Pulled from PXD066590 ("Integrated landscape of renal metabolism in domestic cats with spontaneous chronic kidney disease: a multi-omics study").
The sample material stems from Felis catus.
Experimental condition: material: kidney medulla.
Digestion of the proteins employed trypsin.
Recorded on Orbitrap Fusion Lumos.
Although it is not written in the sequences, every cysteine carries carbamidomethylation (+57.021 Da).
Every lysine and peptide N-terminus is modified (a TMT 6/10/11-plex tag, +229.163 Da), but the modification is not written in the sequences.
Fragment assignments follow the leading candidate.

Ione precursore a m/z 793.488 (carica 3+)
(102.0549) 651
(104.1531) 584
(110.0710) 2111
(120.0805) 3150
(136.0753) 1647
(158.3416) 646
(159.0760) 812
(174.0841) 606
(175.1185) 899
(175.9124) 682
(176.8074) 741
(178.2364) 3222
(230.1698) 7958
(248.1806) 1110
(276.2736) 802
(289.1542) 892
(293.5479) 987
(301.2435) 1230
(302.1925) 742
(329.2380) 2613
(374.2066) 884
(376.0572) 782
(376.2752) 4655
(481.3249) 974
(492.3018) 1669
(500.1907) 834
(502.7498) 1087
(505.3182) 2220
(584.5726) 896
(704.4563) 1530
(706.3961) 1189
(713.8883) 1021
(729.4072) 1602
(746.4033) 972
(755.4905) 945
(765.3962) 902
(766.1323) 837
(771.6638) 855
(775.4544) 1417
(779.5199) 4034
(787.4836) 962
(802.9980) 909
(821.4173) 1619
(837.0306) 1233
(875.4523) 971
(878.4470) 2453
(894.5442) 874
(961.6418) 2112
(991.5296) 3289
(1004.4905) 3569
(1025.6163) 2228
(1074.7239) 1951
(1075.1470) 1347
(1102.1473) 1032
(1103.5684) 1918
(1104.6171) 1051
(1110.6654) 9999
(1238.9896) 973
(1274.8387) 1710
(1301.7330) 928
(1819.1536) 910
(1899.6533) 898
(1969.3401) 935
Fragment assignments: 230.1698 intact tag, 376.2752 y1, 779.5199 y10^2, 991.5296 b7, 329.2380 b1, 878.4470 b6, 1025.6163 y14^2, 505.3182 y2, 961.6418 y4, 1074.7239 y5, 1274.8387 y7, 492.3018 b2, 136.0753 imm Y, 821.4173 b5, 837.0306 y11^2, 301.2435 a1, 706.3961 b4, 1104.6171 b8, 481.3249 y4^2, 787.4836 parent-18^3, 894.5442 y12^2, 102.0549 imm E
Assignment: VYVDDGLISLLVKEK, 99%
Formula: C102[13C]12H191N20[15N]3O30 | Monoisotopic mass: 2377.4441 Da | Explained intensity: 46% | Precursor neutral mass: 2377.442 Da | Order not shown by the fragments: S9-L10, V12-K13